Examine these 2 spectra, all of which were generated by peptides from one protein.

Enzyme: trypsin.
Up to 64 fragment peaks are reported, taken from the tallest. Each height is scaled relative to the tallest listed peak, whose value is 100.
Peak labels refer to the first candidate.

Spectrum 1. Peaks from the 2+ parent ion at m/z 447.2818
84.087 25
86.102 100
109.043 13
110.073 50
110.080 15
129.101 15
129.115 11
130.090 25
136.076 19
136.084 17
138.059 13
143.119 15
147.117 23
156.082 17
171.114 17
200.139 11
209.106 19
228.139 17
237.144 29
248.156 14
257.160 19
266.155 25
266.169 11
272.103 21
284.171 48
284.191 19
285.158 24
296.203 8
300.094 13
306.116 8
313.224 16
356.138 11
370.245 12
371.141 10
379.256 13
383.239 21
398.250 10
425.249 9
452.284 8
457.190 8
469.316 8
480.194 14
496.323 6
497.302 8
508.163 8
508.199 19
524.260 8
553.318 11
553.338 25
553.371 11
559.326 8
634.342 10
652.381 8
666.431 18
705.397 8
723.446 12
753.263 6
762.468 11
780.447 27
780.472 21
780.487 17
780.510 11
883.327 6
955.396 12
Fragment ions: 284.17 -> y2; 383.24 -> y3; 496.32 -> y4; 553.34 -> y5; 666.43 -> y6; 723.45 -> y7; 780.47 -> y8; 171.11 -> b2; 228.14 -> b3; 129.10 -> y1-H2O; 143.12 -> a2; 200.14 -> a3; 285.16 -> GGIG internal; 110.07 -> H immonium
Likeliest peptide: LGGIGIVHK
Conf.: secure, 99%

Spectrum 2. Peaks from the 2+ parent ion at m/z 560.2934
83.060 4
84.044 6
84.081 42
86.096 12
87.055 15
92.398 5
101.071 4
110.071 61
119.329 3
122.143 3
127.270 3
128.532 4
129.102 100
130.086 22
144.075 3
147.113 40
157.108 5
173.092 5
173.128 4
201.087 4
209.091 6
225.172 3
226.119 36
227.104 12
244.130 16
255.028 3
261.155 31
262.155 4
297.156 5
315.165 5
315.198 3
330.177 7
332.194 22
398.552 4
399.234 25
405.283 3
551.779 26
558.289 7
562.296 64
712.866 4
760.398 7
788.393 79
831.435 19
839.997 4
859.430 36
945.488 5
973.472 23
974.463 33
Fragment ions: 147.11 -> y1; 261.16 -> y2; 332.19 -> y3; 558.29 -> y5; 399.23 -> b3; 562.30 -> b4; 330.18 -> b5 2+; 788.39 -> b6; 859.43 -> b7; 973.47 -> b8; 129.10 -> y1-H2O; 130.09 -> y1-NH3; 244.13 -> y2-NH3; 315.17 -> y3-NH3; 760.40 -> a6; 831.44 -> a7; 551.78 -> precursor-NH3 2+; 173.09 -> EA-CO internal; 201.09 -> EA internal; 209.09 -> PE-H2O internal; 227.10 -> PE internal; 84.04 -> E-H2O immonium; 84.08 -> K-NH3 immonium; 86.10 -> L/I immonium; 87.06 -> N immonium
Likeliest peptide: RIEYPEANK
Conf.: secure, 99%

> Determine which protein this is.
Inosine-5'-monophosphate dehydrogenase (guaB, P56088, Helicobacter pylori).

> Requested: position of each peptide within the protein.
LGGIGIVHK (63-71), RIEYPEANK (202-210).

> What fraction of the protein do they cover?
4%, that is 18 of 481 residues.